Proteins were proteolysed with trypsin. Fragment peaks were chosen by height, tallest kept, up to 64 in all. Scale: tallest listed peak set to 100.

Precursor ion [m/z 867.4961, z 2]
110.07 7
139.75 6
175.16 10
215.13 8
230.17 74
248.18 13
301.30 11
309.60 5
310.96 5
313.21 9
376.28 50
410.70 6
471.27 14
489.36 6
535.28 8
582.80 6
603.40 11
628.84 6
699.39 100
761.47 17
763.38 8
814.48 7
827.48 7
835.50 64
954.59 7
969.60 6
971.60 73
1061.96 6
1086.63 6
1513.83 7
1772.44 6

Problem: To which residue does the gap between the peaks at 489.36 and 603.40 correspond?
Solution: Difference 114.04, in line with asparagine (N) (residue mass 114.04).

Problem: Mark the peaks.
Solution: y1 +K(tmt) = 376.28, y2 +I = 489.36, y3 +N = 603.40, y5 +GT = 761.47, y7 +PL = 971.60, y8 +D = 1086.63, b3 +(tmt)-M(ox)GT = 535.28, b5 +LD = 763.38, y7-NH3 = 954.59, b3-CH4SO = 471.27, b5-CH4SO = 699.39, precursor-CH4SO^2 = 835.50, whole tag = 230.17

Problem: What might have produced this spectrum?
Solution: (tmt)-M(ox)GTLDPLGTNIK(tmt) 0.99